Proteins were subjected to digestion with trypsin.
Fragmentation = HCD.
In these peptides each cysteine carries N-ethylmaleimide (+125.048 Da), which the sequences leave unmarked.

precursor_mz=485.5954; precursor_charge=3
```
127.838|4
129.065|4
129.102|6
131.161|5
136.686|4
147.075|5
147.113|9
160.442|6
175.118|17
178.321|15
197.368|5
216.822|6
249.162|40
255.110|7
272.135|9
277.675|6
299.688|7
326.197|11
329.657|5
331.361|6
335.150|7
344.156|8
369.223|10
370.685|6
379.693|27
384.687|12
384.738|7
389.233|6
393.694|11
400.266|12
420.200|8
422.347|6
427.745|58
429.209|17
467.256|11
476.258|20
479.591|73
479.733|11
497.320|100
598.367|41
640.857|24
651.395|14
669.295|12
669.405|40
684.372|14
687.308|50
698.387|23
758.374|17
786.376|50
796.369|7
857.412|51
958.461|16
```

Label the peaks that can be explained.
{"497.320": "y4", "479.591": "p-H2O+++", "857.412": "b9", "786.376": "b8", "687.308": "b7", "598.367": "y5", "249.162": "y4++", "669.405": "y6", "640.857": "y12++", "429.209": "b9++", "958.461": "b10", "651.395": "y6-H2O", "684.372": "y13++", "384.687": "b8-H2O++", "669.295": "b7-H2O", "400.266": "y3", "326.197": "y6-H2O++", "393.694": "b8++", "479.733": "b10++", "272.135": "int DR", "147.113": "y1", "420.200": "b9-H2O++", "344.156": "b7++", "299.688": "y5++", "384.738": "y7++", "335.150": "b7-H2O++", "389.233": "y11+++", "129.102": "y1-H2O", "147.075": "a2"}

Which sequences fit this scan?
SSDRPGSVATPPRK
Estimated confidence: 0.99